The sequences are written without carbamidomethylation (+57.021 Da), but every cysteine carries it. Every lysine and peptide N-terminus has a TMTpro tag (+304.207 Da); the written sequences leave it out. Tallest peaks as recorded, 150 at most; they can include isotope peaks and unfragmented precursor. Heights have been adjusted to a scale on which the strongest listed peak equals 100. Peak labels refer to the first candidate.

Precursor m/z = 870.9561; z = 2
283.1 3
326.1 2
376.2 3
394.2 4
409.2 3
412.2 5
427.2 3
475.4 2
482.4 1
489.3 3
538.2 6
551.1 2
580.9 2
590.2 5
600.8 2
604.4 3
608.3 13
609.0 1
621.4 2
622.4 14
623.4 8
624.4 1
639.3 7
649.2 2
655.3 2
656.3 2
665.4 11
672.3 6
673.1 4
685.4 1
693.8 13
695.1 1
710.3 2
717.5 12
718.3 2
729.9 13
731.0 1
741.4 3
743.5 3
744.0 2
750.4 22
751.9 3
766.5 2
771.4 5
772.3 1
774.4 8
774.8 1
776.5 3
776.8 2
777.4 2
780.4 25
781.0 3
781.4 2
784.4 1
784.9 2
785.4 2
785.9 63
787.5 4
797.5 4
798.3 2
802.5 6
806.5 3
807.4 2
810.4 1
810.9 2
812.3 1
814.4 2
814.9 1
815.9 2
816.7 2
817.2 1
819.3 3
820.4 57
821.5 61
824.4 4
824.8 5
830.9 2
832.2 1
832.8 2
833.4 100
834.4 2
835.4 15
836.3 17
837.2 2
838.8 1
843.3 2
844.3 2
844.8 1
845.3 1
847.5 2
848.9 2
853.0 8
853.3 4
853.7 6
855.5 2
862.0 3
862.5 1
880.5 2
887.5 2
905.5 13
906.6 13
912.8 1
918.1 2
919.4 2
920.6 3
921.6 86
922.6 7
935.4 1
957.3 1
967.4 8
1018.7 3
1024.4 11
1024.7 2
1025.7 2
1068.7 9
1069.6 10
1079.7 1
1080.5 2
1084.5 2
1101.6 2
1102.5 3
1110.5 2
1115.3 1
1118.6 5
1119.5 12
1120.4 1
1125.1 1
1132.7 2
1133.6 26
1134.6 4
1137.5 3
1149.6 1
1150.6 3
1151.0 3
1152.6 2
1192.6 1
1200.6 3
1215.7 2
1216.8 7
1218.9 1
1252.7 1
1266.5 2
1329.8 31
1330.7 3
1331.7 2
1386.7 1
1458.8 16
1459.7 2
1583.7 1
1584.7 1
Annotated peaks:
* 283.1 = y_2
* 412.2 = y_3
* 608.3 = y_5
* 820.4 = y_7
* 967.4 = y_8
* 1024.4 = y_9
* 1137.5 = y_10
* 376.2 = b_1
* 489.3 = b_2
* 604.4 = b_3
* 717.5 = b_4
* 774.4 = b_5
* 921.6 = b_6
* 1018.7 = b_7
* 1133.6 = b_8
* 1329.8 = b_10
* 1458.8 = b_11
* 394.2 = y_3-H2O
* 590.2 = y_5-H2O
* 802.5 = y_7-H2O
* 1119.5 = y_10-H2O
* 862.0 = prec-H2O^2
* 922.6 = b_6 M+1
* 1120.4 = y_10-H2O M+1
* 1134.6 = b_8 M+1
* 1330.7 = b_10 M+1
* 1459.7 = b_11 M+1
Best candidate: ALDLGFPDPVETY 0.99
Mods: only the fixed ones
Elemental formula: C75[13C]7H122N14[15N]2O25
Monoisotopic mass: 1739.8943 Da
Share of listed intensity explained: 34%
Protein: RNA helicase (KY5_5274c, A0A291QFB0)
Neutral mass: 1739.898 Da
Specificity: one end was not made by the enzyme
Stretches of unproven order: P9-V10, T12-Y13

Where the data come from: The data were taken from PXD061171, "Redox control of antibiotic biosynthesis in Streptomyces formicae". The sample was prepared from Streptomyces formicae. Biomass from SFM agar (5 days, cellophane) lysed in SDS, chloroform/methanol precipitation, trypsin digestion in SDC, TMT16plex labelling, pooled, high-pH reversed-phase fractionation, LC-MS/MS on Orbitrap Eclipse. The sample: material: whole-cell biomass; medium: SFM agar; time: 5 days growth. The enzyme used for digestion was trypsin. The measurements used Orbitrap Eclipse as the mass spectrometer and CID for fragmentation. Fragment masses are of low resolution, good to about 0.5 m/z.